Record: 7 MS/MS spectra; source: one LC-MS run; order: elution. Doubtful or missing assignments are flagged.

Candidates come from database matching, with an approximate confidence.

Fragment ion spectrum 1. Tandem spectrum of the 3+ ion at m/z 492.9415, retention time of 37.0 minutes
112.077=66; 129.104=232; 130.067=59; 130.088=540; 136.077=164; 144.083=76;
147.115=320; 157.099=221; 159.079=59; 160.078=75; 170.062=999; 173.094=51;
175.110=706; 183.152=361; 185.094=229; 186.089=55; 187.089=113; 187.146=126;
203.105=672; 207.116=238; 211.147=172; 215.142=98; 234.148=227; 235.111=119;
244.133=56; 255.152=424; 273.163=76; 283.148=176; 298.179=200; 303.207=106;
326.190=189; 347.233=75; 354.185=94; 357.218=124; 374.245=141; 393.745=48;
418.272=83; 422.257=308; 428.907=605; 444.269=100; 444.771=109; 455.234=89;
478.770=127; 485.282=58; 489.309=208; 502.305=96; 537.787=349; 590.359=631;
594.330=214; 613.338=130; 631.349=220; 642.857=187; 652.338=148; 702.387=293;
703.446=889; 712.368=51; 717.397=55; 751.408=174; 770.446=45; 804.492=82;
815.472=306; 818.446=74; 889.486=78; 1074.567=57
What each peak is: no ion series assigned
Proposed peptides: unassigned

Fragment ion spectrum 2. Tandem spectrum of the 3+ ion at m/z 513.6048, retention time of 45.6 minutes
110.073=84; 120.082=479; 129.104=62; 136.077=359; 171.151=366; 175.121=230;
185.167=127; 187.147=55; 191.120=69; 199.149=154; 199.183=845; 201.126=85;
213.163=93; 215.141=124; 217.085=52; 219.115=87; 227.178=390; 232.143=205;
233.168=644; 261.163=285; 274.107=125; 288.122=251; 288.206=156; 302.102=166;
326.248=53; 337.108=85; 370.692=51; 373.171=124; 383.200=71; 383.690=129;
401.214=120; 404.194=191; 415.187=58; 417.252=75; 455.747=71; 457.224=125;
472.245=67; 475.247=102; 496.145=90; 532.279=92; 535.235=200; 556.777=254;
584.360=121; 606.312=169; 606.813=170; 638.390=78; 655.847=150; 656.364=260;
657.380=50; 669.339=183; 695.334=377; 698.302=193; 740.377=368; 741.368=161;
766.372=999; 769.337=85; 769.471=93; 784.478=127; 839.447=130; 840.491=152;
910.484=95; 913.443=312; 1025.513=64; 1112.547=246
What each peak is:
ion	m/z
imm Y	136.077
y1	175.121
b3-H2O++	191.120
y2	232.143
y4	404.194
y5	535.235
y6	698.302
y7	769.337
b7	769.471
Proposed peptides:
1. RLEGVTLAYMGDGR as its M+1 isotope - 0.90
Elemental formula: C65H108N20O21S; Theoretical neutral mass: 1536.7719 Da; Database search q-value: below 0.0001; Residues the ladder does not order: R1-L7, G11-D12

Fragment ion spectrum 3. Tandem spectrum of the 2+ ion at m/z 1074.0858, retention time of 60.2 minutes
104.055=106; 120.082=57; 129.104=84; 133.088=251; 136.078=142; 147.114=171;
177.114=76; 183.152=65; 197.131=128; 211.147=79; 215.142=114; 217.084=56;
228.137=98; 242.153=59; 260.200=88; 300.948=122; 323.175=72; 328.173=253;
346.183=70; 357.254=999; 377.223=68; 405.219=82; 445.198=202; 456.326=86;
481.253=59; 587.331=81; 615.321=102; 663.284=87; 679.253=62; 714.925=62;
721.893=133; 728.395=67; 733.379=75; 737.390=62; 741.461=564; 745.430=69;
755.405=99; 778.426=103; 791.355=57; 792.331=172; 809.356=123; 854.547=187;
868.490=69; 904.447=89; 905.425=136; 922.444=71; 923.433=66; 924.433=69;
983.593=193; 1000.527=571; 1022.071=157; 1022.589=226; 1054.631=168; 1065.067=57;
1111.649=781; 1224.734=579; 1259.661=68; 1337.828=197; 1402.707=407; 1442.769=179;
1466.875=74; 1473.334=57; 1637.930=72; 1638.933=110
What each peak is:
ion	m/z
imm M	104.055
y1-H2O	129.104
imm Y	136.078
y1	147.114
int LP-CO	183.152
b2-H2O	197.131
int LP	211.147
b2	215.142
int LGA	242.153
y2	260.200
b3-H2O	328.173
b3	346.183
y3	357.254
y4	456.326
b6-NH3	663.284
y7	741.461
b7-H2O	791.355
b7-NH3	792.331
b7	809.356
y8	854.547
b8-NH3	905.425
b8	922.444
y9	983.593
y10	1054.631
precursor-NH3++	1065.067
y11	1111.649
y12	1224.734
y13	1337.828
y14	1466.875
y16	1637.930
y16 13C	1638.933
Proposed peptides:
1. ITMYGNEILGAELPSTVPLK as its M+1 isotope - 0.90
Elemental formula: C97H160N22O30S; Theoretical neutral mass: 2145.1391 Da; Source protein: Elongation factor P (efp, A0AB35G1P6); Residues the ladder does not order: I1-T2, G5-N6, P14-T16

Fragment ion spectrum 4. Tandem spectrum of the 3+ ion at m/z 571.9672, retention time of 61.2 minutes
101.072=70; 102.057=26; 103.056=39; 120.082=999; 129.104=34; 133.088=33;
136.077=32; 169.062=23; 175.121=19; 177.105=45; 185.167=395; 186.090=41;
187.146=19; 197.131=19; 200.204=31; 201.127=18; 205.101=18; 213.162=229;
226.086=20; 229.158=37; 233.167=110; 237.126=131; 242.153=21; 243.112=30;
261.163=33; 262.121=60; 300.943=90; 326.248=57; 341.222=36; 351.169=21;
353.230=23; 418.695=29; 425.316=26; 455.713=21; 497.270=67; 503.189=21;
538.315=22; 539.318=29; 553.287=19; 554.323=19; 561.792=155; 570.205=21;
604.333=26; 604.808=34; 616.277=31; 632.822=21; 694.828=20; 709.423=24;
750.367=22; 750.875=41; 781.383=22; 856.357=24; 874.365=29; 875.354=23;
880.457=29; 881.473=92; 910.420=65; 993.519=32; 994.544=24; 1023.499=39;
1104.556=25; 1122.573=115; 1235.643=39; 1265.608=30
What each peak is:
ion	m/z
imm Q	101.072
imm E	102.057
imm F	120.082
int GF-CO	177.105
a2	185.167
int QG	186.090
int SI	201.127
int GF	205.101
b2	213.162
y2	237.126
int IQ	242.153
int QGG	243.112
int GGF	262.121
b3	326.248
int IVQ	341.222
y4	351.169
b4	425.316
b7-H2O	709.423
y8-H2O	856.357
y8	874.365
b9	993.519
b10-H2O	1104.556
b10	1122.573
b11	1235.643
Proposed peptides:
1. LVIVQSSIEEIQGGFA, carrying an aluminium ion in place of three protons (+23.958 Da) at an undetermined site - 0.90

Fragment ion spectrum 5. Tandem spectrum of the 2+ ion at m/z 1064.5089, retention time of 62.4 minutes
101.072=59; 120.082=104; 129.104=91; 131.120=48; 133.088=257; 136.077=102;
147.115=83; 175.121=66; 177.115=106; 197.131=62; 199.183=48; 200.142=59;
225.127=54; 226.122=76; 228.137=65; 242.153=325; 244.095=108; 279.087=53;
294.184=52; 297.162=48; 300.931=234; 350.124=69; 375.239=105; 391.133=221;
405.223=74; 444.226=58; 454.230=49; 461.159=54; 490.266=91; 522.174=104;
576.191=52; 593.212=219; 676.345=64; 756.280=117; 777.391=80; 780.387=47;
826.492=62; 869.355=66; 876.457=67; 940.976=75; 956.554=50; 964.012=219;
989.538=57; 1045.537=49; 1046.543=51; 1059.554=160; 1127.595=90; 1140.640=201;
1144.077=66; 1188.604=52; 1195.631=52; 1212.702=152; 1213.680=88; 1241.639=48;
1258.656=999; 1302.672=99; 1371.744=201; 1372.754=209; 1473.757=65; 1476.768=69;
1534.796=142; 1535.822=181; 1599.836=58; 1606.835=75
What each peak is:
ion	m/z
imm Q	101.072
imm Y	136.077
y1	175.121
b2	244.095
int M(ox)M	279.087
int M(ox)MA	350.124
y3	375.239
b3	391.133
y4	490.266
b4	522.174
b5-NH3	576.191
b5	593.212
y5	676.345
b6	756.280
y6	777.391
b7	869.355
y7	876.457
y8	989.538
y11-NH3	1241.639
y11	1258.656
y12	1371.744
y12 13C	1372.754
y13	1534.796
Proposed peptides:
1. DQM(ox)MAYLPGDIVTWDLSR as its M+1 isotope - 0.95
Elemental formula: C93H143N23O30S2; Theoretical neutral mass: 2125.9813 Da; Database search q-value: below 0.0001; Source protein: CCA-adding enzyme (cca, A0AB35G0R6); Residues the ladder does not order: D1-Q2, P8-D10, L16-S17

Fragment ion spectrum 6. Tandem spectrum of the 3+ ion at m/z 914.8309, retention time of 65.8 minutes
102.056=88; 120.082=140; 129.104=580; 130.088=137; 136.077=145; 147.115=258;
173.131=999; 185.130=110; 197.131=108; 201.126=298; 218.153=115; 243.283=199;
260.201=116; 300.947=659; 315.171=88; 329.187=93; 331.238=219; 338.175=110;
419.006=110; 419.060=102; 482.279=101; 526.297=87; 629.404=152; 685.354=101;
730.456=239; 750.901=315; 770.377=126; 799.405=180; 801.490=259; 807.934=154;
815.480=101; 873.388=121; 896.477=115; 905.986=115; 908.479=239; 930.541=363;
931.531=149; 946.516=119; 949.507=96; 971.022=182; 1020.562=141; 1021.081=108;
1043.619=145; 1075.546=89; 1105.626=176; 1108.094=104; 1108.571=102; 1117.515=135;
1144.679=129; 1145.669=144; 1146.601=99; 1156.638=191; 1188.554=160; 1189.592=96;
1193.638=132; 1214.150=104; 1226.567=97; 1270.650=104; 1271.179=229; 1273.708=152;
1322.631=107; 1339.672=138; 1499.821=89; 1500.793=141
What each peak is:
ion	m/z
imm E	102.056
imm F	120.082
y1-H2O	129.104
y1-NH3	130.088
y1	147.115
a2	173.131
b2	201.126
y2	218.153
b3	315.171
y3	331.238
b17++	896.477
y16-NH3++	905.986
precursor-NH3+++	908.479
y8	949.507
y17++	971.022
y18++	1020.562
y20++	1105.626
y23++	1270.650
Proposed peptides:
1. SLNDTGLVLLTDHGELILNFDEIAK as its M+2 isotope - 0.85
2. something unlisted - 0.15
Elemental formula: C122H198N30O41; Theoretical neutral mass: 2739.4331 Da; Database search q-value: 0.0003; Source protein: Ribosome maturation factor RimP (rimP, A0AB35FWU1); Residues the ladder does not order: S1-L2, D4-T5, G6-L7, L9-I17, L18-E22

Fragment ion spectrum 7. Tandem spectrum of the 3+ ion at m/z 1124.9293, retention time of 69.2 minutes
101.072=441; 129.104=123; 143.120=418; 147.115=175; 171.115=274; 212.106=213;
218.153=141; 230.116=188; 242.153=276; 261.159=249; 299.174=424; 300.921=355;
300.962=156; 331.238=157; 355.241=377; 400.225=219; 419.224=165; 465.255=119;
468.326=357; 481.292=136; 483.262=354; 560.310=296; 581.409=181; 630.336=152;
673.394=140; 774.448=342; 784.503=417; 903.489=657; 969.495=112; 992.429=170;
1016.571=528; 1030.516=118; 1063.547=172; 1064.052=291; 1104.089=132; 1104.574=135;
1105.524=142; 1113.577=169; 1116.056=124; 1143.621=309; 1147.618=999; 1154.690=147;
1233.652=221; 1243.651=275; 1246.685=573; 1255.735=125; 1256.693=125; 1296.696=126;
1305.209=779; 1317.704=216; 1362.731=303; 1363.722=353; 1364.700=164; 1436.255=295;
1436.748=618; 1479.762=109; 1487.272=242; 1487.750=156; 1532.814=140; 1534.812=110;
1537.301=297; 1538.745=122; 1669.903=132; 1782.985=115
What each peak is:
ion	m/z
imm Q	101.072
y1-H2O	129.104
a2	143.120
y1	147.115
b2	171.115
int PN	212.106
y2	218.153
int QT	230.116
int IQ	242.153
b3	299.174
y3	331.238
b4	400.225
int PNLR	481.292
b5-H2O	483.262
y5	560.310
b6-H2O	630.336
y6	673.394
y7	774.448
y8	903.489
y9	1016.571
b19++	1063.547
b19++ 13C	1064.052
b20-H2O++	1104.089
b20-NH3++	1104.574
y10	1147.618
b11	1243.651
y11	1246.685
y22++	1256.693
y23-NH3++	1296.696
y23++	1305.209
y24++	1362.731
y25++	1436.255
y25++ 13C	1436.748
y14	1532.814
y27++	1537.301
Proposed peptides:
1. GIQTTFDPNLRPALWESQAVMIETINDLAK as its M+1 isotope - 0.99
Elemental formula: C150H239N39O47S; Theoretical neutral mass: 3370.7231 Da; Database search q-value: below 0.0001; Source protein: Sugar kinase (KII88_07145, A0AB35G152); Residues the ladder does not order: G1-I2, N9-R11, P12-E16, S17-A19, N26-D27

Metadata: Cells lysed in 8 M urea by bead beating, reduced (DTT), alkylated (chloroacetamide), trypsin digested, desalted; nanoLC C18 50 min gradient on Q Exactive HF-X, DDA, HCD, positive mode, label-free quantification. Proteins were subjected to digestion with trypsin. The measurements used Q Exactive HF-X as the mass spectrometer and HCD for fragmentation.